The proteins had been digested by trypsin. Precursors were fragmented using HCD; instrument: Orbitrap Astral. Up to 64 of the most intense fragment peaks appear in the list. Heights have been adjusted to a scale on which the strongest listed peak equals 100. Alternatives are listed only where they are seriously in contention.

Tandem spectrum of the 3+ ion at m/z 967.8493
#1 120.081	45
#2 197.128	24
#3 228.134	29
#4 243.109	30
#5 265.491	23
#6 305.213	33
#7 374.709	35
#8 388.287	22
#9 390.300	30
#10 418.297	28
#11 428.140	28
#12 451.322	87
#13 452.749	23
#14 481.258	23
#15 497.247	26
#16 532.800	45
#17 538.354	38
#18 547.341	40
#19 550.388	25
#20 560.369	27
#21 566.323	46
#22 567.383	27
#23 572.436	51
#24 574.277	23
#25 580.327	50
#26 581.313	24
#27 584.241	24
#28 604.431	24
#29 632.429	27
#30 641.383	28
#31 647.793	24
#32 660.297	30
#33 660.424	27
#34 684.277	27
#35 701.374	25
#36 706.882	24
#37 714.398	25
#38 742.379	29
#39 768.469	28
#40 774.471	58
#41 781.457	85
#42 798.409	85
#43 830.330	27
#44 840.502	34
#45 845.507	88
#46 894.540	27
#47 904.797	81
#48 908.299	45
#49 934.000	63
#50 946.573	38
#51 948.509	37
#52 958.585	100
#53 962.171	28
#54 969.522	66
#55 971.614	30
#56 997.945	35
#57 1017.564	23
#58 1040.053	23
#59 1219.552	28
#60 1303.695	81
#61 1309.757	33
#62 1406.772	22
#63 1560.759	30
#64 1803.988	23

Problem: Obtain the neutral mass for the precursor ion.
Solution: M = (m/z − 1.00728) × 3 = 2900.526 Da.

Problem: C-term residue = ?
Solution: K (lysine).

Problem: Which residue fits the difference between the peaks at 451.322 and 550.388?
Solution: The interval measures 99.066 and matches valine (V), residue mass 99.068.

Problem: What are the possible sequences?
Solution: {"[+304.2071]-ELLNALFSNPM[+15.9949]DDNLIC[+57.0215]AVK[+304.2071]": "very high, 99%"}

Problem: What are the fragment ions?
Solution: {"y1": 451.322, "y2": 550.388, "y4": 781.457, "y5": 894.540, "y11(2+)": 798.409, "b2": 547.341, "b3": 660.424, "b4": 774.471, "b5": 845.507, "b6": 958.585, "a3": 632.429, "parent-NH3(3+)": 962.171, "F immonium": 120.081, "intact tag": 305.213}

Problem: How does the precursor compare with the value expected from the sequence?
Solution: Theory gives m/z 967.8497; the error is then -0.4 ppm.

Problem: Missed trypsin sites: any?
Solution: Missed sites: 0.